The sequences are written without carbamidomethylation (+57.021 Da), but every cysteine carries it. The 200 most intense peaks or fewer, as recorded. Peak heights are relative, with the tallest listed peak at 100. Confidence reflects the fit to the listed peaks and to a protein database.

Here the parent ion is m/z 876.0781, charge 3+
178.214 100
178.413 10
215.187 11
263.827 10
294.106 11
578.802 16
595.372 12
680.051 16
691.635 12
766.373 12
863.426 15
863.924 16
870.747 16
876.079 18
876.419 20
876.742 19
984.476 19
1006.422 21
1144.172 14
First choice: ENSGAAEK(gg)PVTIHATPEGTSEACR
Est. probability: 60%
Observed mass: 2625.212 Da
Annotated peaks:
y16++	863.426
y16++ isotope	863.924
prec+++	876.079
prec+++ isotope	876.419
y17++	984.476
y9+	1006.422

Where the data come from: Sample species: Homo sapiens. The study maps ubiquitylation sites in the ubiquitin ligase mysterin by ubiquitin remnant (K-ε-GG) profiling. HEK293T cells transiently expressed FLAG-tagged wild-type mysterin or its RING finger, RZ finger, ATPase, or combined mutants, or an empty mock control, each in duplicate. The digestion used trypsin. The measurements used Orbitrap Fusion Lumos as the mass spectrometer and HCD for fragmentation.